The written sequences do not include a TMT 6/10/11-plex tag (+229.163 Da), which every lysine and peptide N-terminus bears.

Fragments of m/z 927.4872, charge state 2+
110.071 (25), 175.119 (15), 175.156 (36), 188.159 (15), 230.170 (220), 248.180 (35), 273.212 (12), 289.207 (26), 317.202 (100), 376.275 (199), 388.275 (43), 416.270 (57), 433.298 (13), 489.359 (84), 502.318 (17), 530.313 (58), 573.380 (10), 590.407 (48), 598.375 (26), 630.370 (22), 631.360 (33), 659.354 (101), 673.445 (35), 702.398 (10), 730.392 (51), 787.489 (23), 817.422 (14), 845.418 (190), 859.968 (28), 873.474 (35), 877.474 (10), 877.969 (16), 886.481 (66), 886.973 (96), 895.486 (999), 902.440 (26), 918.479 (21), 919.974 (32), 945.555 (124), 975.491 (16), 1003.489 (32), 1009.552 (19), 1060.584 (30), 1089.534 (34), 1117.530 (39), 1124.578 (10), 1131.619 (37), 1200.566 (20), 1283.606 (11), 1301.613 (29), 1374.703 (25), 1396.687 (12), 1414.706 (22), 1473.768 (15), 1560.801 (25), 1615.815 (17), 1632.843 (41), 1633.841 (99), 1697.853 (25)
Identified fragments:
230.170	whole tag
289.207	a1+
317.202	b1+
376.275	y1+
388.275	a2+
416.270	b2+
489.359	y2+
502.318	a3+
530.313	b3+
573.380	y3-NH3+
590.407	y3+
631.360	a4+
659.354	b4+
673.445	y4-CH4SO+
702.398	a5+
730.392	b5+
787.489	y5-CH4SO+
817.422	a6+
845.418	b6+
895.486	precursor-CH4SO++
902.440	b7+
918.479	precursor-H2O++
945.555	y7-CH4SO+
975.491	a8+
1003.489	b8+
1009.552	y7+
1060.584	y8-CH4SO+
1089.534	a9+
1117.530	b9+
1124.578	y8+
1131.619	y9-CH4SO+
1200.566	b10-CH4SO+
1301.613	b11-CH4SO+
1374.703	y11-CH4SO+
1414.706	b12-CH4SO+
1473.768	y12-CH4SO+
Proposed sequence: SVNEADGTNM(ox)TIK
Estimated confidence: 0.99
Calculated mass: 1852.9606 Da | Intensity explained: 80% | Bonds covered: 12 of 12 | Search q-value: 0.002 | Species: Plasmodium falciparum | Measured neutral mass: 1852.960 Da | Order not fixed by the main ion series: none

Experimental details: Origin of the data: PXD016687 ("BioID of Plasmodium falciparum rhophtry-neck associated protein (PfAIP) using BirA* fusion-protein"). Sample from Plasmodium falciparum. Sample conditions: material: schizont-infected erythrocytes; genotype: PfAIP-2xFKBP-GFP with mCherry-FRB-BirA* ligase; extract: streptavidin enrichment of biotinylated proteins; method: TMT labelling, nanoLC-MS/MS Q Exactive Plus, positive DDA; mixed samples: rapalog-treated and untreated. Protein digestion was performed with trypsin.